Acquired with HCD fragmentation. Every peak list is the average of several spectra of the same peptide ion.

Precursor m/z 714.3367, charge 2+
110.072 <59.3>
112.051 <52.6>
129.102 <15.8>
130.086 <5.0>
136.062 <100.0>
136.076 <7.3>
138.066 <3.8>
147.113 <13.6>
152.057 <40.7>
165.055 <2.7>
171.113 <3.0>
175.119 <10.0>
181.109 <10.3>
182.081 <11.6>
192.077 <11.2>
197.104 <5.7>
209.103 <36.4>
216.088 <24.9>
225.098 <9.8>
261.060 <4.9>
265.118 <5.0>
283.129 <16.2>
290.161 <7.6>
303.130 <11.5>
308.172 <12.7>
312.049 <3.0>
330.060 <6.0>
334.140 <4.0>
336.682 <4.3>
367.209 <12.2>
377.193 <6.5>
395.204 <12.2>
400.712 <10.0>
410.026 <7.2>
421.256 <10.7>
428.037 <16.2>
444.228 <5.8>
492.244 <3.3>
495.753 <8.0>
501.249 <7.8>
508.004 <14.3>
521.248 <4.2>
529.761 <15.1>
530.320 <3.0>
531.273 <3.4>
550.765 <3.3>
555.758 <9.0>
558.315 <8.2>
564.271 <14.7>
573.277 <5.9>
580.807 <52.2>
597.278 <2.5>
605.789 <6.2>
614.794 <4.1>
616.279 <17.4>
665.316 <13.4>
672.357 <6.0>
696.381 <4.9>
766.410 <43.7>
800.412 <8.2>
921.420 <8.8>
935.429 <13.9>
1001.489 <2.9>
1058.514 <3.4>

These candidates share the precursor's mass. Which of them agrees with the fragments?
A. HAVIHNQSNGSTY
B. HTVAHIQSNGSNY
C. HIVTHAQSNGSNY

Best fit: A

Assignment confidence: very high
Explained peaks:
110.072  imm H
136.076  imm Y
181.109  a2+
182.081  y1+
209.103  b2+
265.118  y2-H2O+
283.129  y2+
290.161  b3-H2O+
308.172  b3+
336.682  b6++
400.712  b7++
421.256  b4+
444.228  b8++
492.244  b9-H2O++
501.249  b9++
521.248  b10-NH3++
529.761  b10++
530.320  a5+
558.315  b5+
564.271  b11-H2O++
573.277  b11++
614.794  b12-H2O++
672.357  b6+
800.412  b7+
1001.489  b9+
1058.514  b10+